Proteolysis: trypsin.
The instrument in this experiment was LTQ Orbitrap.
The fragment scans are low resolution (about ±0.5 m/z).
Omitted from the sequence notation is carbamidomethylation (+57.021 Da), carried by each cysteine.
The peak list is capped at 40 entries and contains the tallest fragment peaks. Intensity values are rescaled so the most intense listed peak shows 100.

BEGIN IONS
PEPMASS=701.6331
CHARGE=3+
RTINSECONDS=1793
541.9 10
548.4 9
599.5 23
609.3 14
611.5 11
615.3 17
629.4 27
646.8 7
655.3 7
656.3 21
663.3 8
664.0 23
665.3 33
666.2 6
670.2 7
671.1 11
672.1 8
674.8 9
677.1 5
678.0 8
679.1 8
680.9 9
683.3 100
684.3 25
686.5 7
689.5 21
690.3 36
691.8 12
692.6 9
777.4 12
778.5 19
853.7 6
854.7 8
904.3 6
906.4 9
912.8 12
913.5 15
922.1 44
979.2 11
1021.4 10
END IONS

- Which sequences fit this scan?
  IFHNHDTGCDENDSTVNK (99%)

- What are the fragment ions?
  y5+ = 548.4 | y6+ = 663.3 | y7+ = 777.4 | y8+ = 906.4 | y9+ = 1021.4 | y12++ = 670.2 | y15++ = 853.7 | b9++ = 541.9 | b10++ = 599.5 | b13++ = 778.5 | b17++ = 979.2 | b8-H2O+ = 904.3 | y16+++ or b16+++ = 615.3 | b11++ or y17+++ = 664.0 | b16-H2O++ or y16-H2O++ = 912.8 | y16++ or b16++ = 922.1

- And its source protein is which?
  Nucleoporin ASM4 (ASM4, Q05166), residues 314 to 331.